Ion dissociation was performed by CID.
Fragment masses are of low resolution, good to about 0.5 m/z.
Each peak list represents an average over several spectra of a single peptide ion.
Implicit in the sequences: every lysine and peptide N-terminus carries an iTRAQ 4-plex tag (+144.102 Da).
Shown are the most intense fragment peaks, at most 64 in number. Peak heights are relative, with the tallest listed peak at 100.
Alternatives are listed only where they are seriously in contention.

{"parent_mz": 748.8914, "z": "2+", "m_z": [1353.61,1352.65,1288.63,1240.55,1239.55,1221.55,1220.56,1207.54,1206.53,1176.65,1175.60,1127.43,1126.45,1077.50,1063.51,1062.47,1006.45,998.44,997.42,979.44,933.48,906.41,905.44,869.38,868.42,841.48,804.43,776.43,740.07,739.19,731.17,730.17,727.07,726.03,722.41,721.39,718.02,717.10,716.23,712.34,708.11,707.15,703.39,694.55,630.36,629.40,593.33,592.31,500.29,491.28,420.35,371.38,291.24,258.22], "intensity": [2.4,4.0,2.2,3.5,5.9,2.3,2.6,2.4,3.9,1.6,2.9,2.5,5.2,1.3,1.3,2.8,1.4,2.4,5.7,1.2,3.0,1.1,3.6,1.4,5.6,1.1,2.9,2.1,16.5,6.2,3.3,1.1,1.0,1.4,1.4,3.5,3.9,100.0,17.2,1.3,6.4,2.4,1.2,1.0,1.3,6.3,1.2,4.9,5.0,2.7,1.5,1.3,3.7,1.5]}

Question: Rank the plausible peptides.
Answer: ILEEM[Oxidation]ETAEK (99%)

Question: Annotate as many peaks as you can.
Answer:
m/z 291.24: y1
m/z 491.28: y3
m/z 592.31: y4
m/z 721.39: y5
m/z 868.42: y6
m/z 997.42: y7
m/z 1126.45: y8
m/z 1239.55: y9
m/z 258.22: b1
m/z 500.29: b3
m/z 629.40: b4
m/z 776.43: b5
m/z 905.44: b6
m/z 1006.45: b7
m/z 1077.50: b8
m/z 1206.53: b9
m/z 703.39: y5-H2O
m/z 979.44: y7-H2O
m/z 740.07: precursor-H2O^2+
m/z 593.33: y4 isotope
m/z 630.36: b4 isotope
m/z 722.41: y5 isotope
m/z 869.38: y6 isotope
m/z 906.41: b6 isotope
m/z 998.44: y7 isotope
m/z 1127.43: y8 isotope
m/z 1207.54: b9 isotope
m/z 1240.55: y9 isotope